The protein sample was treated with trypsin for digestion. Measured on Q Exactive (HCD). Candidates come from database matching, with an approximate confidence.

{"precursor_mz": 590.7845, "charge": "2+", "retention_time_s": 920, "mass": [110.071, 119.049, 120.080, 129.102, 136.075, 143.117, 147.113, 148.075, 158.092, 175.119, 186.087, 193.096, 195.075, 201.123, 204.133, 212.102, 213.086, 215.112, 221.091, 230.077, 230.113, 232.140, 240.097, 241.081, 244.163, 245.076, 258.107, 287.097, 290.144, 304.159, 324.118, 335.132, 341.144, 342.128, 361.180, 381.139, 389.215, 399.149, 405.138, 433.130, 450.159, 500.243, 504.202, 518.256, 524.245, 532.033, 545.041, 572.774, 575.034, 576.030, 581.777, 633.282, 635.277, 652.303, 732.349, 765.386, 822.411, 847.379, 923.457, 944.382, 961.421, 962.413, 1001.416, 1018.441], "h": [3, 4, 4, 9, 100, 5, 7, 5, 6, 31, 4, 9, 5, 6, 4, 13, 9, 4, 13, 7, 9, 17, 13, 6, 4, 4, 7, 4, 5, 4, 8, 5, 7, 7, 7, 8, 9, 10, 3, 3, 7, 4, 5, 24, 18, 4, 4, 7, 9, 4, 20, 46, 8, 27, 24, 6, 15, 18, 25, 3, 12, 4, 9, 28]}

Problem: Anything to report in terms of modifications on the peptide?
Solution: No.

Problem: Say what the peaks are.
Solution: {"175.119": "y1+ +R", "232.140": "y2+ +G", "361.180": "y3+ +E", "524.245": "y4+ +Y", "652.303": "y5+ +Q", "765.386": "y6+ +I", "822.411": "y7+ +G", "923.457": "y8+ +T", "258.107": "b2+ +QE", "158.092": "y1-NH3+", "215.112": "y2-NH3+", "635.277": "y5-NH3+", "240.097": "b2-H2O+", "241.081": "b2-NH3+", "341.144": "b3-H2O+", "342.128": "b3-NH3+", "399.149": "b4-NH3+", "230.113": "a2+", "581.777": "parent-H2O++", "136.075": "imm Y"}

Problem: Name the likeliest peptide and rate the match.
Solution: QETGIQYEGR (confidence 99%)